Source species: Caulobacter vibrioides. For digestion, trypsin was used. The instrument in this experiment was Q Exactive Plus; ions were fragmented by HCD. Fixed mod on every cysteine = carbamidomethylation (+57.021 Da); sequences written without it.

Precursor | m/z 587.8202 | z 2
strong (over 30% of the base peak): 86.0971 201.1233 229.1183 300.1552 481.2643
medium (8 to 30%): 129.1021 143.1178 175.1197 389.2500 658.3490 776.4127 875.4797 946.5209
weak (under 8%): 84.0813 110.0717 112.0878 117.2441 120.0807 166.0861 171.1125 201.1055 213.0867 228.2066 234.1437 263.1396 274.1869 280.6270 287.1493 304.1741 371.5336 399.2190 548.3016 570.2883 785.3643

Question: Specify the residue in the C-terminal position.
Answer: Lysine, i.e. K.

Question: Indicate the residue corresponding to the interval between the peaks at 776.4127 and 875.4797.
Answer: A residue mass of 99.0684, that of valine (V), matches the observed gap of 99.0670.

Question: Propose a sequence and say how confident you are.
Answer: DIAVEVNSLSK
Certainty: 99%

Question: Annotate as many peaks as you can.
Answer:
y2: 234.14
y5: 548.30
y7: 776.41
y8: 875.48
y9: 946.52
b2: 229.12
b3: 300.16
b4: 399.22
y1-H2O: 129.10
a2: 201.12
internal AV-CO: 143.12
internal AV: 171.11
imm(K-NH3): 84.08
imm(L/I): 86.10